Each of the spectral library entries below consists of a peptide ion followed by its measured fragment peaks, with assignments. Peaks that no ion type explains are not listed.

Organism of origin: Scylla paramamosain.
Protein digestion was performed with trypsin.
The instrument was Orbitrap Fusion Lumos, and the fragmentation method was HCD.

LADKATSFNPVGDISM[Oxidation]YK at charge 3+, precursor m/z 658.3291
120.081	100	imm. F
129.102	79	y1-H2O
130.086	19	y1-NH3
136.076	37	imm. Y
147.113	38	y1
157.134	34	a2
169.134	85	internal PV-CO
185.129	23	b2
197.129	19	internal PV
201.123	18	internal IS
235.075	18	internal SM[Oxidation]
244.129	30	internal DK
286.140	18	internal GDI
300.156	13	b3
310.176	64	y2
315.167	17	internal ADK
369.177	38	internal PVGD
373.172	17	internal GDIS
393.214	34	y3-CH4SO
428.250	14	b4
457.211	20	y3
480.245	65	y4-CH4SO
481.277	27	b5-H2O
499.288	24	b5
544.244	32	y4
593.330	33	y5-CH4SO
687.368	15	b7
765.378	81	y7-CH4SO
829.377	27	y7
834.436	15	b8
864.446	20	y8-CH4SO
948.479	16	b9
961.499	17	y9-CH4SO
Confidence: high, 99%